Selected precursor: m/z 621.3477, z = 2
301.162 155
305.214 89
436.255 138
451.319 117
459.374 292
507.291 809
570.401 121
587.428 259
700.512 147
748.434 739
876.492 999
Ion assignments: 436.255 -> b1 +(+304.21)-M, 507.291 -> b2 +A, 748.434 -> b4 +LQ, 876.492 -> b5 +Q, 305.214 -> intact tag
Candidates:
1) (+304.21)-MALQQYLA | 0.95
Share of listed intensity explained: 72%; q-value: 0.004; Source protein: Armadillo repeat-containing protein 8 (ARMC8, Q8IUR7); Observed mass: 1240.681 Da; Order taken from the database: L3-Q4, Y6-A8

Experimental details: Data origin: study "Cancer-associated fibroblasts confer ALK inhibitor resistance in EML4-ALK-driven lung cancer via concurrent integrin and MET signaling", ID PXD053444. The origin of the sample is Homo sapiens. Experimental condition: run type: fraction series; extract: whole proteome (no phospho-enrichment); tmt channels: vehicle (DMSO) or ALK inhibitor (AL1), monoculture or coculture with fibroblasts, 4 replicates each; fraction: 19. Proteins were digested with trypsin. Instrument of acquisition: Q Exactive.